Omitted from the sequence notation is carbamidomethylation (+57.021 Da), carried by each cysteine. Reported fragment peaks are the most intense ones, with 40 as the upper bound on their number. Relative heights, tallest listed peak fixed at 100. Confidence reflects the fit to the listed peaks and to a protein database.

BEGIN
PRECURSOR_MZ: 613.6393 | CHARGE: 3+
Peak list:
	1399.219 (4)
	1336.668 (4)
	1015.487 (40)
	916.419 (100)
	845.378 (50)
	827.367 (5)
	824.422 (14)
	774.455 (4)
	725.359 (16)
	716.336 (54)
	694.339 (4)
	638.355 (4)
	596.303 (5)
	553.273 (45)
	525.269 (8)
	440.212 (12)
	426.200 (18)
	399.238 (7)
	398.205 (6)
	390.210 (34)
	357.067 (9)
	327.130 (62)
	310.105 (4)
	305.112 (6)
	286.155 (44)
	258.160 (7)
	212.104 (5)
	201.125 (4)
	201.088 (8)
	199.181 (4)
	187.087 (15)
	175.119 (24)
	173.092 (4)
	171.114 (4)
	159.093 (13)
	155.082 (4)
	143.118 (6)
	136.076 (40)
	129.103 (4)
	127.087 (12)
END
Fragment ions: 175.12: y1 +R, 390.21: y3 +SQ, 553.27: y4 +Y, 716.34: y5 +Y, 845.38: y6 +E, 916.42: y7 +A, 1015.49: y8 +V, 286.16: b2 +VW, 399.24: b3 +L, 725.36: b6 +PND, 824.42: b7 +V, 827.37: y6-H2O, 258.16: a2, 143.12: internal VA-CO, 171.11: internal VA, 173.09: internal AE-CO, 201.09: internal AE, 212.10: internal PN, 327.13: internal PND, 426.20: internal PNDV, 440.21: internal LPND, 525.27: internal PNDVV, 596.30: internal PNDVVA, 136.08: immonium Y, 159.09: immonium W
Peptide call: VWLPNDVVAEYYSQR [99%]
Mods: none; Elemental formula: C85H123N21O25; Monoisotopic mass: 1837.8999 Da; Explained intensity: 88%; Backbone bonds with an ion: 10 of 14; Observed mass: 1837.896 Da; Order not shown by the fragments: V1-W2, P4-D6, S13-Q14

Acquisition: Species sampled: Verticillium dahliae JR2. Sample details: strain: JR2; material: mycelium; medium: potato dextrose medium; time: 72 h growth; extract: GFP-Trap affinity pull-down. Proteins were subjected to digestion with trypsin. Recorded on Q Exactive HF. Charge deconvolution was applied to those fragments whose charge was readable.